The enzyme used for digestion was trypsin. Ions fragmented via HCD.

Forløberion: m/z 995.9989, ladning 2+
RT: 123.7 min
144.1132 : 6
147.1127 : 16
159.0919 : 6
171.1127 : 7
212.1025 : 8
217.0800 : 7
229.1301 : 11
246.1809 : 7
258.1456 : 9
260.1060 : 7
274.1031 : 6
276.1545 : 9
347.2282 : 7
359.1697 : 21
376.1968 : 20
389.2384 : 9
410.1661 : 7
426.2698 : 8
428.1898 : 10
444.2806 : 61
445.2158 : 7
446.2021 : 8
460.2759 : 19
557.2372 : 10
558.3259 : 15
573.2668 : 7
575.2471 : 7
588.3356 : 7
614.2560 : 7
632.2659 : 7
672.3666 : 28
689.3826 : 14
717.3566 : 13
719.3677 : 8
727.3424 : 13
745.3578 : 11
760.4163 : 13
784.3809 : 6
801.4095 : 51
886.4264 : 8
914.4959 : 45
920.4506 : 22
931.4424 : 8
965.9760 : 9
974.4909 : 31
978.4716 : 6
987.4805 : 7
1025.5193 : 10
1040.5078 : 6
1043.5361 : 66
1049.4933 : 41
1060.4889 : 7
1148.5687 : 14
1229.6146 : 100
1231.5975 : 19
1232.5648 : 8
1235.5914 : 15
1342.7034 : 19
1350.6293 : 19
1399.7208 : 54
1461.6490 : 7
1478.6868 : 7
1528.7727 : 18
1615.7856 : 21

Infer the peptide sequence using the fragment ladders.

For precursor m/z 995.9989 and charge 2+: neutral mass 1989.983 Da.

y fragments, read from the C-terminus, starting with one water and one proton (19.018):
y1 147.1127: +128.0949 = K
y2 246.1809: +99.0682 = V
y3 347.2282: +101.0473 = T
y4 444.2806: +97.0524 = P
y5 558.3259: +114.0453 = N
y6 672.3666: +114.0407 = N
y7 801.4095: +129.0429 = E
y8 914.4959: +113.0864 = L/I
y9 1043.5361: +129.0402 = E
y10 1229.6146: +186.0785 = W
y11 1342.7034: +113.0888 = L/I
y12 1399.7208: +57.0174 = G
y13 1528.7727: +129.0519 = E
y14 1615.7856: +87.0129 = S
What is left from the last y ion to MH+: 375.20 = unidentified residues

b ladder as read from the N-terminus, with a proton (1.007) as the base:
b2 229.1301: +228.1228 = a mass that would fit D + L/I, or E + V
b3 376.1968: +147.0667 = F

Result: [228.1228]FSEGLWELENNPTVK, incomplete where a mass is shown. L = Leu or Ile.

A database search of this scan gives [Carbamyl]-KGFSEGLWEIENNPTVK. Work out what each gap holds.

228.1228 = [Carbamyl]-KG (calculated 228.122)
Whole peptide: calculated 1989.980 Da, measured 1989.983.

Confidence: 99%
What each peak is:
144.1132 → a1
147.1127 → y1
159.0919 → imm. W
171.1127 → int GL
212.1025 → b2-NH3
217.0800 → int SE
229.1301 → b2
246.1809 → y2
274.1031 → int SEG
347.2282 → y3
359.1697 → b3-NH3
376.1968 → b3
426.2698 → y4-H2O
444.2806 → y4
445.2158 → b4-H2O
446.2021 → b4-NH3
558.3259 → y5
575.2471 → b5-NH3
632.2659 → b6-NH3
672.3666 → y6
745.3578 → b7-NH3
784.3809 → y7-NH3
801.4095 → y7
914.4959 → y8
987.4805 → prec-NH3 2+
1025.5193 → y9-H2O
1043.5361 → y9
1229.6146 → y10
1342.7034 → y11
1399.7208 → y12
1528.7727 → y13
1615.7856 → y14